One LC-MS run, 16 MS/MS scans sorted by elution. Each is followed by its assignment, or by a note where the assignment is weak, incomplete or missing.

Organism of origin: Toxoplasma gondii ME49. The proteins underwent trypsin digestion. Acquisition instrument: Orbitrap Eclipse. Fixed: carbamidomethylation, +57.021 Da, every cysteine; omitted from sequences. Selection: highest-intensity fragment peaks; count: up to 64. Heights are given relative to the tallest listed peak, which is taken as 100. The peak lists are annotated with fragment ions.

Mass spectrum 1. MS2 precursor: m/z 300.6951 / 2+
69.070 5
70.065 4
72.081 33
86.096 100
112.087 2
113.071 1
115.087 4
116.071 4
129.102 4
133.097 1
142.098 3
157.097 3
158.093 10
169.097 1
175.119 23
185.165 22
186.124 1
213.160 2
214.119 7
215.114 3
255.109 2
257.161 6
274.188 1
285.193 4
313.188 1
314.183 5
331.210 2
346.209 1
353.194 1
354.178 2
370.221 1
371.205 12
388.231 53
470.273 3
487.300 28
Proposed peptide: unknown

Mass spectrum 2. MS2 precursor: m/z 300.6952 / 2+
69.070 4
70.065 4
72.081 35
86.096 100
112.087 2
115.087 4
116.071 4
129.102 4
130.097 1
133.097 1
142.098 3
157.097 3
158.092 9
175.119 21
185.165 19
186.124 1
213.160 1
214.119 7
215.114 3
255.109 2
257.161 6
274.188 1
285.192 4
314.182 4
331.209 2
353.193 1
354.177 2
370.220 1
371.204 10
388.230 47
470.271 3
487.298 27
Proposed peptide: unknown

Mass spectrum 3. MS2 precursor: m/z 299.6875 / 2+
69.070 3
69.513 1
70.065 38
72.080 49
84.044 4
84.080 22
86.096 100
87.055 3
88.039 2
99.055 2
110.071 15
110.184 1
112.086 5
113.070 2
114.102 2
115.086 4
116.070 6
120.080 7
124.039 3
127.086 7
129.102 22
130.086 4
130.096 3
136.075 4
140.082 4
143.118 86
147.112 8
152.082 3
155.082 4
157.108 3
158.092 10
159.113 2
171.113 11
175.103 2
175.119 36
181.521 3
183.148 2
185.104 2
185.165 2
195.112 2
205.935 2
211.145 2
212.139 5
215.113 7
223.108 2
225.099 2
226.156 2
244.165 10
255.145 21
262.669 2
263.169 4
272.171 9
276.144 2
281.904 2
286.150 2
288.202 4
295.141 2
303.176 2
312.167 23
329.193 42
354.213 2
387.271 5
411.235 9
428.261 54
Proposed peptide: unidentified

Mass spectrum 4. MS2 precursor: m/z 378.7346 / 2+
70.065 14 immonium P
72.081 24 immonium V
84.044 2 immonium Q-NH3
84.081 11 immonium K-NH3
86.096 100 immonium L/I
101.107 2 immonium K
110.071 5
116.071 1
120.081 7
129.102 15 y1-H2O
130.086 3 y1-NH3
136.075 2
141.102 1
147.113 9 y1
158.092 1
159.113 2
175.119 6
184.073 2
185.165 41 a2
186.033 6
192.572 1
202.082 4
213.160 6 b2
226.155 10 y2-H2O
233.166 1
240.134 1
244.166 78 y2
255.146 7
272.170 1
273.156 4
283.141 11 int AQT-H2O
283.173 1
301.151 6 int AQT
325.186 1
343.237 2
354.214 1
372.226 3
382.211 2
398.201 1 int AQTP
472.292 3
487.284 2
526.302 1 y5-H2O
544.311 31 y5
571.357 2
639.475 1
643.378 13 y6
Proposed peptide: LVAQTPK (confidence 40%)

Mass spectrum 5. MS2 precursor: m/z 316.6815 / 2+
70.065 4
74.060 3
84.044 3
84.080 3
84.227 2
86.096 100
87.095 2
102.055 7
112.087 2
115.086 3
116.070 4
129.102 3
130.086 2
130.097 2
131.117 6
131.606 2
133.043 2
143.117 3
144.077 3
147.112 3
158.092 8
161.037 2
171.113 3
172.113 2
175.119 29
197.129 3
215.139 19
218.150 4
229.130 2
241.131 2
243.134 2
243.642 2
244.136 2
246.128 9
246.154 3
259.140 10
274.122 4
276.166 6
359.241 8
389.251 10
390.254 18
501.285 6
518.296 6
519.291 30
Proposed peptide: not identified

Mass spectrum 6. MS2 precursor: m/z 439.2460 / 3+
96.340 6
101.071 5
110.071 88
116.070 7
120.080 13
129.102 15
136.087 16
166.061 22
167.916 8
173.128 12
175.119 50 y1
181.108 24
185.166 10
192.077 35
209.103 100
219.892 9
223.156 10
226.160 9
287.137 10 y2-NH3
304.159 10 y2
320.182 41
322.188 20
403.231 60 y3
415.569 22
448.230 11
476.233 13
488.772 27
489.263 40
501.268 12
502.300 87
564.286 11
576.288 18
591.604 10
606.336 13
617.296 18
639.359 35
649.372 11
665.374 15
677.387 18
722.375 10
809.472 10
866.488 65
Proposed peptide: KELSLDLNVER (confidence 50%)

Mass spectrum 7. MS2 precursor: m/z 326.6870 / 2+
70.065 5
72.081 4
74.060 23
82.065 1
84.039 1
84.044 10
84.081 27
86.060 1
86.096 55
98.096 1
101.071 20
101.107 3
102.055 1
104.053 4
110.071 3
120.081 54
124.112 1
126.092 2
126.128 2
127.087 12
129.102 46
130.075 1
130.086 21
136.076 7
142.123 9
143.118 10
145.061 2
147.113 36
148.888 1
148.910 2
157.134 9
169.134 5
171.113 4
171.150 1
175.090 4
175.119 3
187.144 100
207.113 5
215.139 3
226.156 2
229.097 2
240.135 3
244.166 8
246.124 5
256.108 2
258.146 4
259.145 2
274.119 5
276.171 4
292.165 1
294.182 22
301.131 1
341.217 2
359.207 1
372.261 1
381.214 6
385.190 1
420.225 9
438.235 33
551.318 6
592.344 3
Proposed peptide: no confident match

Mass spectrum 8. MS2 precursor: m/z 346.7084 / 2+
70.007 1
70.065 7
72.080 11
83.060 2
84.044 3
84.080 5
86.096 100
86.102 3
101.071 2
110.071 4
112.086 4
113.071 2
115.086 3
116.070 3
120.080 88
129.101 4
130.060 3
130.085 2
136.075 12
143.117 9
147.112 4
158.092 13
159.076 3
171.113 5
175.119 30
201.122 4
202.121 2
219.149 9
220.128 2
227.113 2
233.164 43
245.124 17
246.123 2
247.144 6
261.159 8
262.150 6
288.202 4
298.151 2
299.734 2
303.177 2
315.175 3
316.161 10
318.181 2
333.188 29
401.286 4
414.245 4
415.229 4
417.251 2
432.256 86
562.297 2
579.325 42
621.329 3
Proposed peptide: none found

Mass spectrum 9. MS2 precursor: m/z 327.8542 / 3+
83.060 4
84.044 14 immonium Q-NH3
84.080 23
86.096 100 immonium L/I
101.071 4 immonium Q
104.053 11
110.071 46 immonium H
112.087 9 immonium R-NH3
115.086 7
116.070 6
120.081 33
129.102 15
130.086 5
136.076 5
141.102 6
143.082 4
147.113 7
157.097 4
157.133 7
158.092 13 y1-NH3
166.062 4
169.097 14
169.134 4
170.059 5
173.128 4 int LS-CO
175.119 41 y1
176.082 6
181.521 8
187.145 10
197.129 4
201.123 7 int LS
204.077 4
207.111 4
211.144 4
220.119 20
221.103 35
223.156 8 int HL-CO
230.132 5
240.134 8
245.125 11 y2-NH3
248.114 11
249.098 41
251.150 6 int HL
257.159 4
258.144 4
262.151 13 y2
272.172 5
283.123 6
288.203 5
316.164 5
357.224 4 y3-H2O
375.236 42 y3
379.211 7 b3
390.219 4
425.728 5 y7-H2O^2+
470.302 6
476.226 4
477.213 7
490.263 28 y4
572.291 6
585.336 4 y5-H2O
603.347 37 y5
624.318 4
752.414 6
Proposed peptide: LQHLDLSR (confidence 95%)

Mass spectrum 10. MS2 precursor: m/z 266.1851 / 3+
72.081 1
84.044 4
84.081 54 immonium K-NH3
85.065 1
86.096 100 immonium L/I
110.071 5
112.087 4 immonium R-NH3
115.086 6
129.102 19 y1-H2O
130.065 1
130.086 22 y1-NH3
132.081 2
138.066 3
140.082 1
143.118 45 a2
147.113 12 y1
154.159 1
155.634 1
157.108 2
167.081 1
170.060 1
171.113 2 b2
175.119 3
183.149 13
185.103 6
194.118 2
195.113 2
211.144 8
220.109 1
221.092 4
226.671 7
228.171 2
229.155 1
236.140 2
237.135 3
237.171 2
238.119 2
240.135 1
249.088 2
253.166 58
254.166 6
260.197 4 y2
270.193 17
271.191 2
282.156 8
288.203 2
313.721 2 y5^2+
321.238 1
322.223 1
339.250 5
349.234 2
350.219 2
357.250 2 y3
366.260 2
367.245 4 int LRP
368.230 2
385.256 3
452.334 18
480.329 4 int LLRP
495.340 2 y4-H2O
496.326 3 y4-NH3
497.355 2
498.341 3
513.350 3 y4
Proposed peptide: GLLRPLK (confidence 80%)

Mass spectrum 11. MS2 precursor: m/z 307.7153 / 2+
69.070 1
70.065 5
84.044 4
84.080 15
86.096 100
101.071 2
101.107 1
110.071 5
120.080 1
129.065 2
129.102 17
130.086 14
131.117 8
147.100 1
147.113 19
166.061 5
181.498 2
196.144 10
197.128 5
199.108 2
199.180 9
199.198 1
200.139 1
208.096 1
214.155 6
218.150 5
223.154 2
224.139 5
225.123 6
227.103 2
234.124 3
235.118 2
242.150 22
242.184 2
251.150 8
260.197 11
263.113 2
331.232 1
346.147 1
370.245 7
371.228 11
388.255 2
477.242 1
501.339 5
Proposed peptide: unidentified

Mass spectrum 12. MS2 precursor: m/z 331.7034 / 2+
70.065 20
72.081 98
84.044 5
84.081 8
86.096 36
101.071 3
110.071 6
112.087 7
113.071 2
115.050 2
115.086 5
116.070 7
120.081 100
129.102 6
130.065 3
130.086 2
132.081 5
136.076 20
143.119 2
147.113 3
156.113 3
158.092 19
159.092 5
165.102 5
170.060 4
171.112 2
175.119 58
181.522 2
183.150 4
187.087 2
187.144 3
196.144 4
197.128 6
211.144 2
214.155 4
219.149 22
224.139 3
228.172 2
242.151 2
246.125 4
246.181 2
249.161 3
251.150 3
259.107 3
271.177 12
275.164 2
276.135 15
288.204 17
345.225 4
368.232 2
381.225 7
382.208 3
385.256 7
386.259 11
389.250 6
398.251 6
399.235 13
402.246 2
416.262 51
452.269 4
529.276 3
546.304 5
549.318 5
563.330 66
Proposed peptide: no peptide assigned

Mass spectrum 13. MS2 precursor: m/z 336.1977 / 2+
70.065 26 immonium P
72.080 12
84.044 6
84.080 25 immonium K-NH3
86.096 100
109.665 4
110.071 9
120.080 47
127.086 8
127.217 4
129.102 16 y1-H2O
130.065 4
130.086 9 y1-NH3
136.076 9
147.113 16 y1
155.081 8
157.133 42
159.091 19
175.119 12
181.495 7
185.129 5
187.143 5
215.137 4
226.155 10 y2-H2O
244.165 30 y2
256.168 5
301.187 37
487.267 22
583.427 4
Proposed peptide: KAGGNPK (confidence 30%)

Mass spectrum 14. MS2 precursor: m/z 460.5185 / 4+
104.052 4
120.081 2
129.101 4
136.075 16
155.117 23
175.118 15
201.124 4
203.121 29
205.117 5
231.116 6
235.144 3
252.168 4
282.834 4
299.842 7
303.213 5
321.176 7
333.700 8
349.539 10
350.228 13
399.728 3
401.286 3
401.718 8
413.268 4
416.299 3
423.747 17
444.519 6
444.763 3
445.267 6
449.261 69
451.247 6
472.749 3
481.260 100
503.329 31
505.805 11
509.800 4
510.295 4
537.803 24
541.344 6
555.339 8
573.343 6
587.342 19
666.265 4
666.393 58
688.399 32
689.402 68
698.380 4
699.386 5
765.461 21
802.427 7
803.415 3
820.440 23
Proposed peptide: unassigned

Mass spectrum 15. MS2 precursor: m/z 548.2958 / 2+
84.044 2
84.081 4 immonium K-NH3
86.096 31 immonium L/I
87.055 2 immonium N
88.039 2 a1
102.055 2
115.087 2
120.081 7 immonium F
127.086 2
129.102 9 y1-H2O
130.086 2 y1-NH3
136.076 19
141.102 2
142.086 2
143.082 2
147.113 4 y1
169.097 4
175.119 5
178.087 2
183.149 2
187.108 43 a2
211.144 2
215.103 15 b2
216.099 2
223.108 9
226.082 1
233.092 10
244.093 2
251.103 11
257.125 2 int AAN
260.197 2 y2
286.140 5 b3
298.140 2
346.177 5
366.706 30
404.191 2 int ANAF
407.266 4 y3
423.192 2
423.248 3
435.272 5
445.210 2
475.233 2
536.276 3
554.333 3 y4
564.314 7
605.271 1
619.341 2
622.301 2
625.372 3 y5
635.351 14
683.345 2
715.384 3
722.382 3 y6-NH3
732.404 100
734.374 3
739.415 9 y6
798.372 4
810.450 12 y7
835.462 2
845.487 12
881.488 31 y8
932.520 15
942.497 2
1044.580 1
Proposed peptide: DVAANAFFLK (confidence 99%)
Looks chimeric with: YSLPAEFLR (2+, m/z 548.30): y1 175.119, b2 251.103, y3 435.272, y4 564.314, y5 635.351, y6 732.404, y7 845.487, y8 932.520

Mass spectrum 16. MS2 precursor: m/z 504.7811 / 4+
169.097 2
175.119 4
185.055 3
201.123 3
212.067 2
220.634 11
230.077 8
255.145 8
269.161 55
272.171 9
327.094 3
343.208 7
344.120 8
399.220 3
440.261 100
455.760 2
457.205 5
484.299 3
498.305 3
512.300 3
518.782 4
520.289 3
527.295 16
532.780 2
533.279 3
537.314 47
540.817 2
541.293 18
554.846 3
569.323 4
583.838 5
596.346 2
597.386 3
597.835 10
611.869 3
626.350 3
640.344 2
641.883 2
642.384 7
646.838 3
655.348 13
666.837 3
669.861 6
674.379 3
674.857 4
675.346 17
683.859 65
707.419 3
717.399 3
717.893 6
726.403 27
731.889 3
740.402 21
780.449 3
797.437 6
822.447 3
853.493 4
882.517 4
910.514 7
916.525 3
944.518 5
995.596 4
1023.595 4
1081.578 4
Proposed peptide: unassigned